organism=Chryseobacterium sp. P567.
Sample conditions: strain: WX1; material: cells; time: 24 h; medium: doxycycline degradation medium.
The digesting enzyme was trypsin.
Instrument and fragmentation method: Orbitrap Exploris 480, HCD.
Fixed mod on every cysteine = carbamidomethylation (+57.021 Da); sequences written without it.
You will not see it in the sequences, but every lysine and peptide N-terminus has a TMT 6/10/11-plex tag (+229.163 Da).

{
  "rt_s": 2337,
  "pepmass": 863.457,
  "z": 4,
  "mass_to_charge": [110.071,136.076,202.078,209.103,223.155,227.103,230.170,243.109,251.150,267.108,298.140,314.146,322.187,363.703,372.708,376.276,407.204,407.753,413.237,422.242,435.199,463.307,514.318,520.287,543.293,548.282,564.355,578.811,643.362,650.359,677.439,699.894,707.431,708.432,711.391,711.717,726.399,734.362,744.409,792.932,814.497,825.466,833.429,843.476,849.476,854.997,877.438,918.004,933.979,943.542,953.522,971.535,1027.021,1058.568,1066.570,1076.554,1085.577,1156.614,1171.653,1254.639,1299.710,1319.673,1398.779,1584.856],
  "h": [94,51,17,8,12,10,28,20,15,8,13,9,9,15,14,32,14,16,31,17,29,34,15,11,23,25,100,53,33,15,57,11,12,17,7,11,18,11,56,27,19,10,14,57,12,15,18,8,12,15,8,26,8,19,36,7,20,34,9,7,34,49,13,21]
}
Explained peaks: 564.36 = y3, 110.07 = immonium H, 843.48 = b6, 677.44 = y4, 744.41 = b5, 136.08 = immonium Y, 1319.67 = b10, 1066.57 = y17(2+), 1156.61 = b9, 1299.71 = y10, 463.31 = y2, 643.36 = b4, 376.28 = y1, 435.20 = internal-PEAH, 230.17 = cleaved tag, 792.93 = y12(2+), 971.54 = b7, 548.28 = internal-PEAHI, 1584.86 = y12, 243.11 = internal-QN, 1085.58 = b8, 1058.57 = y7, 814.50 = y5, 877.44 = b14(2+), 726.40 = b5-H2O, 407.75 = y5(2+), 514.32 = b3, 251.15 = internal-HI, 650.36 = y10(2+), 943.54 = y6, 1398.78 = y11, 298.14 = internal-PEA, 849.48 = y13(2+), 933.98 = b15(2+), 223.16 = y2-H2O(2+), 734.36 = internal-PEAHIW, 699.89 = y11(2+), 227.10 = internal-PE, 825.47 = b6-H2O, 322.19 = internal-AHI, 314.15 = internal-QNA, 1171.65 = y8, 953.52 = y15(2+), 209.10 = internal-AH, 267.11 = internal-EH, 1027.02 = b16(2+), 918.00 = y14(2+), 1076.55 = b17(2+), 1254.64 = b21(2+)
First choice: QGVETVQNAYPEAHIWVGAIDEHLTSK - 98%
Modifications: only the fixed ones | Chemical formula: C149[13C]8H242N38[15N]2O47 | Cleavages seen: 22 of 26 | Protein: Uracil phosphoribosyltransferase (EU348_05710, A0A411DK23) | Neutral mass: 3449.799 Da